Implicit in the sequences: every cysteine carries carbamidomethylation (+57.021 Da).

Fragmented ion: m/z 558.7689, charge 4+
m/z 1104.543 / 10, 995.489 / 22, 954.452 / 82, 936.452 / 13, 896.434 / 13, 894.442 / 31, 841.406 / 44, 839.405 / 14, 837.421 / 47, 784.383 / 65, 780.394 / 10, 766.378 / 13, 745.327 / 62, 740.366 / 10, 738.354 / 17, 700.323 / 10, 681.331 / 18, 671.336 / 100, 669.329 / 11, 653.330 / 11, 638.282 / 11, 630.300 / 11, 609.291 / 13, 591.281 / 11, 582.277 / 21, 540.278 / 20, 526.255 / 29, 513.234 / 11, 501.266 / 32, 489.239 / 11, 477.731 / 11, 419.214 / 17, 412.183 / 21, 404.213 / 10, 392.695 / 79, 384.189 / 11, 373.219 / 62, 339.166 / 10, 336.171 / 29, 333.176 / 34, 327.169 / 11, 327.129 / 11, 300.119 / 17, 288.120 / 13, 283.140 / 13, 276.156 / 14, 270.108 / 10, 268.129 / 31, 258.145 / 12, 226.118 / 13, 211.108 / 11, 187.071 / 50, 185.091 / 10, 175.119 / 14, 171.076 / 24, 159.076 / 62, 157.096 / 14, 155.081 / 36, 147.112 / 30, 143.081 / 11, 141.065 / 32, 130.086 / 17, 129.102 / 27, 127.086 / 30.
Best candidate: GETGPAGRP[Oxidation]GEVGPP[Oxidation]GP[Oxidation]P[Oxidation]GPAGEK, probability 55% or GETGP[Oxidation]AGRPGEVGPP[Oxidation]GP[Oxidation]P[Oxidation]GPAGEK, probability 10% or another sequence or form, probability 35%
Localization is not certain.
Precursor neutral mass: 2231.046 Da
Peak annotations for the first candidate:
int GP-CO: 127.09
y_1-H2O: 129.10
y_1-NH3: 130.09
int P[Oxidation]G-CO: 143.08
y_1: 147.11
int GP: 155.08
int VG: 157.10
a_2: 159.08
int P[Oxidation]G: 171.08
b_2: 187.07
int PP[Oxidation]: 211.11
int GPA: 226.12
y_2-H2O: 258.15
int GPP[Oxidation]: 268.13
b_3-H2O: 270.11
y_2: 276.16
int GPAG: 283.14
b_3: 288.12
int P[Oxidation]GE: 300.12
b_4-H2O: 327.13
y_7-H2O++: 327.17
y_3: 333.18
y_7++: 336.17
int P[Oxidation]GPA: 339.17
y_8++: 392.70
y_4: 404.21
y_10++: 477.73
y_5: 501.27
b_6: 513.23
y_11++: 526.26
y_6-H2O: 540.28
b_13-H2O++: 582.28
b_13++: 591.28
y_7-H2O: 653.33
y_7: 671.34
y_8-H2O: 766.38
y_8: 784.38
b_9: 839.41
y_9: 841.41
y_10-H2O: 936.45
y_10: 954.45

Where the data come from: The sample is from Mus musculus. Experimental condition: material: liver extracellular matrix scaffold; genotype: wild type (Mfap2+/+ littermate); treatment: carbon tetrachloride (CCl4) injection; time: 8 weeks of CCl4; extract: decellularized insoluble matrix, in-solution digest. Protein cleavage by trypsin. MS2 spectra: HCD, acquired on LTQ Orbitrap Elite.